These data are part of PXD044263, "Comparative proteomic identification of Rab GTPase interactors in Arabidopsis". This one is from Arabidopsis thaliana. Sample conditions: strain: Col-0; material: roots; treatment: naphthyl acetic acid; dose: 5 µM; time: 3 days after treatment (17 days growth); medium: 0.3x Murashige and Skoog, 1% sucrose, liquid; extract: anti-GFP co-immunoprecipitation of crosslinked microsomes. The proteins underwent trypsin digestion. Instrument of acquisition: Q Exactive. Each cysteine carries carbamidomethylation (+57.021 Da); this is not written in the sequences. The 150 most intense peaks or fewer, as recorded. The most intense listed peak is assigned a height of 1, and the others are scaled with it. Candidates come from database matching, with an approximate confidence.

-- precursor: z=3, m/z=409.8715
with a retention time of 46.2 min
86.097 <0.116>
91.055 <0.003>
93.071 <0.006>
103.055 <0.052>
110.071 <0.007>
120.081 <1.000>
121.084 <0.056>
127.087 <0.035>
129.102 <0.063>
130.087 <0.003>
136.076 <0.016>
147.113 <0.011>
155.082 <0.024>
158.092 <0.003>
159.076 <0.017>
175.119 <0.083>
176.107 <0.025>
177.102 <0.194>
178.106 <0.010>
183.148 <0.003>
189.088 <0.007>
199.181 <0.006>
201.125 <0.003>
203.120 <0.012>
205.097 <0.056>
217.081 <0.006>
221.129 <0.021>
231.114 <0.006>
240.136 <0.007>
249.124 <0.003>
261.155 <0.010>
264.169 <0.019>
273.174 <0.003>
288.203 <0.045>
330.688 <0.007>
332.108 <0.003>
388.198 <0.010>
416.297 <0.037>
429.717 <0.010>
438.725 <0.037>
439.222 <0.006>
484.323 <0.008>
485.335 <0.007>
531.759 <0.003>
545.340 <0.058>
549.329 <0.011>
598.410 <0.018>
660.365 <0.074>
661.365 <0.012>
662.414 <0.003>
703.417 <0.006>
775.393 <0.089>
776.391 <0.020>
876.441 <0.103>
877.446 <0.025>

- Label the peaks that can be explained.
  86.097 (imm. L/I), 120.081 (imm. F), 121.084 (imm. F M+1), 158.092 (y1-NH3), 175.119 (y1), 177.102 (a2), 178.106 (a2 M+1), 189.088 (internal-TD-CO), 205.097 (b2), 217.081 (internal-TD), 221.129 (internal-FT-CO), 231.114 (internal-FT-H2O), 249.124 (internal-FT), 264.169 (y4-H2O++), 273.174 (y4++), 288.203 (y2), 330.688 (y5++), 332.108 (internal-TDD), 388.198 (y6++), 416.297 (y3), 429.717 (y7-H2O++), 438.725 (y7++), 531.759 (y9-H2O++), 545.340 (y4), 660.365 (y5), 661.365 (y5 M+1), 775.393 (y6), 776.391 (y6 M+1), 876.441 (y7), 877.446 (y7 M+1)

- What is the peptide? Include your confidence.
  FGFTDDEKLR
How sure: 0.99
Close rivals: nothing close